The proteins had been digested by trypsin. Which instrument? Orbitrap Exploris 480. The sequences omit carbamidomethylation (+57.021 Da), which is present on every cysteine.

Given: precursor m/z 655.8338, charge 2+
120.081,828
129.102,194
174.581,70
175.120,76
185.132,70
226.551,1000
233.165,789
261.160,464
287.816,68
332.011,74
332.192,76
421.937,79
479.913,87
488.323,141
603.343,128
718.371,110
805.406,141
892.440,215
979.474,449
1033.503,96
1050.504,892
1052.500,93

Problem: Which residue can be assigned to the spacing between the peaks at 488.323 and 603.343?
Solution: Gap: 115.020 | Match: aspartate (D) | Residue mass: 115.027

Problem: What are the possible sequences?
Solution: FLASSSDDLTVR
ID confidence: secure, 99%

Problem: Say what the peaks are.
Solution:
- F immonium, 120.081
- y1, 175.120
- a2, 233.165
- b2, 261.160
- b3, 332.192
- y4, 488.323
- y5, 603.343
- y6, 718.371
- y7, 805.406
- y8, 892.440
- y9, 979.474
- y10, 1050.504

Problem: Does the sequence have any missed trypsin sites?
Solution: Zero.

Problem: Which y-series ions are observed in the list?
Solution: y1, y4, y5, y6, y7, y8, y9 and y10.